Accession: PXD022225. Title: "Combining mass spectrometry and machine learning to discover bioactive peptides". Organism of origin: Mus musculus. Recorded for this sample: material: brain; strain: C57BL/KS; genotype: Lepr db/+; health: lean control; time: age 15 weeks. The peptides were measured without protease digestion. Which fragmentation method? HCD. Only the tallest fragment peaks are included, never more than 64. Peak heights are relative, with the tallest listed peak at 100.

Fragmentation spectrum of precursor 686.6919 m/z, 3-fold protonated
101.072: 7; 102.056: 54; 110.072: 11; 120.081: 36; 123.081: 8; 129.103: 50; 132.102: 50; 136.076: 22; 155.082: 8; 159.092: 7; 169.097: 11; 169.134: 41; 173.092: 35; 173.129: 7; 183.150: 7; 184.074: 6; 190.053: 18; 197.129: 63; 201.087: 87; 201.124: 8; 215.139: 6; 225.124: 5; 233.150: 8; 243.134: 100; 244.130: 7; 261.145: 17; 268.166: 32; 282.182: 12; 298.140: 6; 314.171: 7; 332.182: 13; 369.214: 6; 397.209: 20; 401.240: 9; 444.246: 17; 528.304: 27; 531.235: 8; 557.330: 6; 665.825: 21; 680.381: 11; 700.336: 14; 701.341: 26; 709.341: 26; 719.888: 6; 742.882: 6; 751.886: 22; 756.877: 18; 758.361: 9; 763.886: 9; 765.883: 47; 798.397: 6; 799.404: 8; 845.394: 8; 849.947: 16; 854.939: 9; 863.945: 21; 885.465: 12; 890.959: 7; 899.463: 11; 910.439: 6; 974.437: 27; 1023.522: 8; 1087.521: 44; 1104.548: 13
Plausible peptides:
1. [+42.0106]-M[+15.9949]NARGLGSELKDSIPVAEL (firm, 99%)
Formula: C87H148N24O31S
Precursor mass error: +3.7 ppm
Bonds covered: 13 of 18
Species: Mus musculus
Residues whose order the peaks leave open: N2-R4, G5-L6, K11-D12, P15-V16
Peaks accounted for:
ion	m/z
y2-18	243.134
internal-AE	201.087
internal-PV	197.129
Imm-E	102.056
y1	132.102
b14^2	765.883
b10	1087.521
internal-PV-28	169.134
internal-AE-28	173.092
internal-PVA	268.166
y5	528.304
b9	974.437
b6	701.341
b13^2	709.341
b16^2	863.945
b12^2	665.825
internal-PVAE	397.209
b1	190.053
b14-18^2	756.877
internal-LKDS	444.246
y2	261.145
b13-18^2	700.336
y3	332.182
b17^2	899.463
b16-18^2	854.939
b7	758.361
b4	531.235
b10-64	1023.522
internal-SI	201.124
b8	845.394
internal-KD	244.130
internal-SI-28	173.129
y3-18	314.171
b9-64	910.439